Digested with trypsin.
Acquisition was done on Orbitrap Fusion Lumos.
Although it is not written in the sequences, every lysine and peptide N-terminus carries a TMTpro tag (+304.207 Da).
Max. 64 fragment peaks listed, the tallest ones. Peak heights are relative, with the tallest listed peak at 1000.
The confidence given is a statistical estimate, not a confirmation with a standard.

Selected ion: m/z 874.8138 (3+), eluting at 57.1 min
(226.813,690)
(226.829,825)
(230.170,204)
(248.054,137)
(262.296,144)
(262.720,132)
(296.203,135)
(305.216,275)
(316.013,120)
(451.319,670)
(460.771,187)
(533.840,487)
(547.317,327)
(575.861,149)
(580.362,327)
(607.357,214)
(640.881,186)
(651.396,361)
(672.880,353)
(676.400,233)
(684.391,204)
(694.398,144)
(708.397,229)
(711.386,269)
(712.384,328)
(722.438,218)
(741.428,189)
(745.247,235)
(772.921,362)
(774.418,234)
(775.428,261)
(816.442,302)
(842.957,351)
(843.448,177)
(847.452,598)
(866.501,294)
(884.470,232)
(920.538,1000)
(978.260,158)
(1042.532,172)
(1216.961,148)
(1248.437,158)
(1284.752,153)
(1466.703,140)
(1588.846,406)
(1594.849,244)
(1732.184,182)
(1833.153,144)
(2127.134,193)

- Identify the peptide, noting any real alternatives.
  KITDM(ox)MAESAPTAAEK
Posterior probability: 95%

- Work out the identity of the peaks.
  y6 (920.54) | y1 (451.32) | b4^2 (533.84) | b8^2 (772.92) | y3 (651.40) | b6^2 (672.88) | b10-H2O^2 (842.96) | y2 (580.36) | b9^2 (816.44) | cleaved tag (305.22) | b7^2 (708.40) | y4 (722.44) | b5^2 (607.36) | y6^2 (460.77) | b10-NH3^2 (843.45)

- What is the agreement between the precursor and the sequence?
  The m/z should be 874.8148 in theory, so the error is -1.2 ppm.

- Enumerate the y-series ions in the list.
  y1, y2, y3, y4 and y6.

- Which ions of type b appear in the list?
  b4, b5, b6, b7, b8 and b9.

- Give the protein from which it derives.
  Flagellar motor switch protein FliG C-terminal domain-containing protein (B9G79_14110, A0A1Z3NB04), residues 102 to 117.